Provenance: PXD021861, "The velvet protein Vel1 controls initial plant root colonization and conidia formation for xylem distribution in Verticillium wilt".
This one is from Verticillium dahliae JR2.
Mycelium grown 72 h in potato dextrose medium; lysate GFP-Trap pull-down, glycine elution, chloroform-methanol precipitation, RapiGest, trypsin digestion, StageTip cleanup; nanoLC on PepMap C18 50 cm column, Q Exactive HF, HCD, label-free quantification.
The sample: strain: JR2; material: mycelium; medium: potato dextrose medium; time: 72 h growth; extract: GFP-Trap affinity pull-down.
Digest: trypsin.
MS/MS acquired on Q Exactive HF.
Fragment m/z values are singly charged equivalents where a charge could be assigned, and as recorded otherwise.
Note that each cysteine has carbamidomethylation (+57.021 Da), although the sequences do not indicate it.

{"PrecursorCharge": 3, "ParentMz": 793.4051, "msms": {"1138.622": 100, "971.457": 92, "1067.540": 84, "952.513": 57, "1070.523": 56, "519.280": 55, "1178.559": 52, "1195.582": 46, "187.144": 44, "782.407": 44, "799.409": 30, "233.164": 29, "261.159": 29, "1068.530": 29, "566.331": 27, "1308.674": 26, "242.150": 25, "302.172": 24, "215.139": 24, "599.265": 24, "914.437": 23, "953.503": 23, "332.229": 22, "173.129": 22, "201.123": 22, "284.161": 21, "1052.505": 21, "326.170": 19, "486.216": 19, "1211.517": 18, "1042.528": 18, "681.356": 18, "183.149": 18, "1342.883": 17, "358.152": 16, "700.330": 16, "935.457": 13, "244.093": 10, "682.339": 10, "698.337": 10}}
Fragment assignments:
| m/z | ion |
|---|---|
| 332.23 | y3 |
| 566.33 | y5 |
| 681.36 | y6 |
| 782.41 | y7 |
| 952.51 | y9 |
| 1067.54 | y10 |
| 1195.58 | y11 |
| 1308.67 | y12 |
| 358.15 | b3 |
| 486.22 | b4 |
| 700.33 | b6 |
| 799.41 | b7 |
| 914.44 | b8 |
| 971.46 | b9 |
| 1070.52 | b10 |
| 1052.51 | b20^2+ |
| 1178.56 | y11-NH3 |
| 682.34 | b6-H2O |
| 1042.53 | a10 |
| 187.14 | int. TL-CO |
| 215.14 | int. TL |
| 242.15 | int. LQ |
| 244.09 | int. QD |
Call: YGHQTLVDGVLQDGLTDAYGKK, 0.99
Elemental formula: C105H164N28O35
Precursor mass error: +0.9 ppm
Cleavages seen: 15 of 21
Source protein: acetyl-CoA C-acetyltransferase (BJF96_g4310, A0A2J8ECN1)
Taxon: Verticillium dahliae